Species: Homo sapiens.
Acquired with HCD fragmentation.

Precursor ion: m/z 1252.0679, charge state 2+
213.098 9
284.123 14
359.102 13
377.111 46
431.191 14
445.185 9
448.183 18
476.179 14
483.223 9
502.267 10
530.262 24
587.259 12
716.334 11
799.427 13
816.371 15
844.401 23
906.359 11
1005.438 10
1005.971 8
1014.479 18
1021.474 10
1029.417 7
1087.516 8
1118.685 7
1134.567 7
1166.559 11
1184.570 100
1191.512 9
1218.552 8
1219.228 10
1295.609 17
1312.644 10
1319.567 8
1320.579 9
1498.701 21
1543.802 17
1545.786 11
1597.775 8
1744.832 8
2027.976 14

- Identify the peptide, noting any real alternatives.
  C(+57.02)TDVPGEFVWQPGTLTQAATMGH [0.99]

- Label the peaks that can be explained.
  213.10 -> y2+ +GH, 445.19 -> y4+ +TM, 587.26 -> y6+ +AA, 816.37 -> y8+ +TQ, 1087.52 -> y11+ +GTL, 1184.57 -> y12+ +P, 1498.70 -> y14+ +WQ, 1597.78 -> y15+ +V, 1744.83 -> y16+ +F, 2027.98 -> y19+ +PGE, 1014.48 -> y19++, 377.11 -> b3+ +C(+57.02)TD, 476.18 -> b4+ +V, 906.36 -> b8+, 1005.44 -> b9+ +V, 1191.51 -> b10+ +W, 1319.57 -> b11+ +Q, 1166.56 -> y12-H2O+, 1295.61 -> y13-NH3+, 1005.97 -> y19-NH3++, 359.10 -> b3-H2O+, 448.18 -> a4+, 284.12 -> int(PGE), 431.19 -> int(PGEF), 530.26 -> int(PGEFV), 716.33 -> int(PGEFVW), 1320.58 -> b11+ isotope

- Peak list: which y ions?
  y2, y4, y6, y8, y11, y12, y14, y15, y16 and y19.